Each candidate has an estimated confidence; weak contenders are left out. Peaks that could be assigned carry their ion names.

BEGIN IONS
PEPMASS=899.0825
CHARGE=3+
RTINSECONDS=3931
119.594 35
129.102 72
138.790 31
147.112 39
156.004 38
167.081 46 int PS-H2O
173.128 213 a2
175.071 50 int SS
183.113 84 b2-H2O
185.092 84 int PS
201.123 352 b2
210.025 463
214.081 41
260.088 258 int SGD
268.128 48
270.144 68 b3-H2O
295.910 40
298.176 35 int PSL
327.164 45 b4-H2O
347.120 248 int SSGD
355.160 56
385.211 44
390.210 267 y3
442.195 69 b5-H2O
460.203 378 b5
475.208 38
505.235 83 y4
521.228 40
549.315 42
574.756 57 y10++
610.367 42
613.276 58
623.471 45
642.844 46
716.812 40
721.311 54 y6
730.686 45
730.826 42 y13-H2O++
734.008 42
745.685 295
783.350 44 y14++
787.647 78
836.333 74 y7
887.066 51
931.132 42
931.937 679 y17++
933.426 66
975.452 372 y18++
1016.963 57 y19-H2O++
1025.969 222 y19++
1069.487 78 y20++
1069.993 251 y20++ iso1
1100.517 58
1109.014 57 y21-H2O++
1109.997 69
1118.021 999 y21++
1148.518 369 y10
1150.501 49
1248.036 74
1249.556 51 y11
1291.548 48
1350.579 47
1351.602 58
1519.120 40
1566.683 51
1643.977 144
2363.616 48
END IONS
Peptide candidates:
1) LSSGDPSTSPSLSQTTPSKDTDDQSR as its M+1 isotope (90%)
PTMs: none
Calculated mass: 2693.2264 Da
Intensity explained: 69%
Bonds covered: 13 of 25
Source protein: Protein phosphatase EYA3 (EYA3, Q99504)
Location: 254-279
Protein's organism: Homo sapiens
Order not fixed by the main ion series: L1-S2, S3-D5, P10-L12, S13-T15, P17-K19, T21-D22, Q24-R26

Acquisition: The material is from Homo sapiens. The sample: strain: primary erythroid progenitor (CFU-E) cells; material: whole cell lysate; clinical group: healthy donor; treatment: unstimulated, growth factor deprived; method: label-free LC-MS/MS, Q Exactive. enzyme=trypsin. Fragmented using HCD.